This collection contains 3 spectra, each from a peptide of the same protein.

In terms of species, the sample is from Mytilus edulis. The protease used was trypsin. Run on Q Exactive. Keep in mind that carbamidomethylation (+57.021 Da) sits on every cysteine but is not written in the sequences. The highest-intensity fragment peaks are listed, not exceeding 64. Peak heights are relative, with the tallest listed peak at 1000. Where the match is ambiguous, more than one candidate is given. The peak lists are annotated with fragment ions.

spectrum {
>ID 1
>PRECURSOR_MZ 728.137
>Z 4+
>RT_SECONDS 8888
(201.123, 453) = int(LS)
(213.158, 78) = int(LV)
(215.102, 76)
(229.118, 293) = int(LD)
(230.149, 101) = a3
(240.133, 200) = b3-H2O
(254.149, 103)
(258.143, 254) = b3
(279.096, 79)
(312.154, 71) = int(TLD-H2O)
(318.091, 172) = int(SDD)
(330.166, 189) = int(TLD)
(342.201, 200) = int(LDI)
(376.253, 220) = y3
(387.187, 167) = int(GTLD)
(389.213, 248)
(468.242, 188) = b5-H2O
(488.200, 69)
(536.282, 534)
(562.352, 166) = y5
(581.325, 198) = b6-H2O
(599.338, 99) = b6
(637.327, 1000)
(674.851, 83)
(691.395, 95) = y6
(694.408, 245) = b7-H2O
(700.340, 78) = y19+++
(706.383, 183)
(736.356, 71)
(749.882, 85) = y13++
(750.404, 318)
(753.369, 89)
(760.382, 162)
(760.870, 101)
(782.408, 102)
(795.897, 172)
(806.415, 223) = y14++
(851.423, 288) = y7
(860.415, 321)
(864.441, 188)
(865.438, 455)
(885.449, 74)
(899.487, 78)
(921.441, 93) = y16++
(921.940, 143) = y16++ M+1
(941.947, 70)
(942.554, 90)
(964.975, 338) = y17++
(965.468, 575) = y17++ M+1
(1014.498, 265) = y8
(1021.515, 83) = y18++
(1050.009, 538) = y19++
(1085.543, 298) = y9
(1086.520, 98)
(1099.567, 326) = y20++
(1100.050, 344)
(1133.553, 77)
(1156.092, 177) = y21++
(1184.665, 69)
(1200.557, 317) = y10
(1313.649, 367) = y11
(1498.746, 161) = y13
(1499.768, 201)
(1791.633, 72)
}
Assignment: VGTLDILVGLSDDLGKLDAYCESVTKK
Posterior probability: 99%

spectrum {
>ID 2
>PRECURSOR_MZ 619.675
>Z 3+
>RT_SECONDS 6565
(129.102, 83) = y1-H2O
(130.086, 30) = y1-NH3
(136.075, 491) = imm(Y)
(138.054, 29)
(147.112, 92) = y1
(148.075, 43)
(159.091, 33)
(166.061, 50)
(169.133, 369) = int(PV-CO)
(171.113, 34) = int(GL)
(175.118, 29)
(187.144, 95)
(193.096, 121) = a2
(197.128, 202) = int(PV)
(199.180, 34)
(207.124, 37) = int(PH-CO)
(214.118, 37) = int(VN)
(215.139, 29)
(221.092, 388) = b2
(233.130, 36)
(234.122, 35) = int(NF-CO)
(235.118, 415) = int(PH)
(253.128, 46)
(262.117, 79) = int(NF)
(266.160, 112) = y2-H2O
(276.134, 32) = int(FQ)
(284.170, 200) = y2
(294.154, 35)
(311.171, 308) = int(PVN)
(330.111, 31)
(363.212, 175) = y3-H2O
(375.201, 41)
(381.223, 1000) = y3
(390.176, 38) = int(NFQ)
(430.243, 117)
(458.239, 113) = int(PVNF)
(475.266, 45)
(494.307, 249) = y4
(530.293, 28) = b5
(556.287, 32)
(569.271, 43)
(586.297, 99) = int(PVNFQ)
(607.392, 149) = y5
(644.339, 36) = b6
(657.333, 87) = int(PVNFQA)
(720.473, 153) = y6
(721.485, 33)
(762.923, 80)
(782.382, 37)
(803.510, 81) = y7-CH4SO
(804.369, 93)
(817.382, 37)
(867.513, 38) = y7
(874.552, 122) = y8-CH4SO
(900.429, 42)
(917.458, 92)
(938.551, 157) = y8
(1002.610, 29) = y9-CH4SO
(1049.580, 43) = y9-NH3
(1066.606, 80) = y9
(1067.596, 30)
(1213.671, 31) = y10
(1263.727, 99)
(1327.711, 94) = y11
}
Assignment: YGLPVNFQAM(ox)LLLPHK
Posterior probability: 99%

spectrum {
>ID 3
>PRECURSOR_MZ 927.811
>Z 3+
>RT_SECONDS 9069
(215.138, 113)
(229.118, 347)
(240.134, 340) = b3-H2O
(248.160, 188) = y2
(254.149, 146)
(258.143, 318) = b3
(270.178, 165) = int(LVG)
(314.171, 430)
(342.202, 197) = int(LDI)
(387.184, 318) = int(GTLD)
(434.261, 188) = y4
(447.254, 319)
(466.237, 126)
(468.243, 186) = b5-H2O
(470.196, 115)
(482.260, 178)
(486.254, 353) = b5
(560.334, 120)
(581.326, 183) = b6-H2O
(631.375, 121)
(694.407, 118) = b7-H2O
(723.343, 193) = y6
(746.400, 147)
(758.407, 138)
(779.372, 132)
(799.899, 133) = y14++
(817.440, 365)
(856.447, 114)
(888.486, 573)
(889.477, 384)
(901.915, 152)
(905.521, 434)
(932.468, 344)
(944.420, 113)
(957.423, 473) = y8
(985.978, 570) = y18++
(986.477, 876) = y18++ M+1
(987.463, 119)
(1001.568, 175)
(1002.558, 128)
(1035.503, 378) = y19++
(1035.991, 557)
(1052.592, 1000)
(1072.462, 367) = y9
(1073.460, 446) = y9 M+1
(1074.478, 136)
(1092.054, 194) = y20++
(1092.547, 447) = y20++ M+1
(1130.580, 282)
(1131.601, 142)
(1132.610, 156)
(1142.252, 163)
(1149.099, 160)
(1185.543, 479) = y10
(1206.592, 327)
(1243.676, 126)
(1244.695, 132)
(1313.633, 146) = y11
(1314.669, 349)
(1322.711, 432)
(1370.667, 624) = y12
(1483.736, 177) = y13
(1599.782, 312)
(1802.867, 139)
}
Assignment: VGTLDILVGLSDDLGKLDAYCESVTK
Posterior probability: 99%

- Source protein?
  V-type proton ATPase subunit C (MEDL_39104, A0A8S3T543).

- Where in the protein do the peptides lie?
  VGTLDILVGLSDDLGKLDAYCESVTK (15-40), VGTLDILVGLSDDLGKLDAYCESVTKK (15-41), YGLPVNFQAMLLLPHK (280-295).

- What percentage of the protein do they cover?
  12% of the sequence (43 out of 352 residues).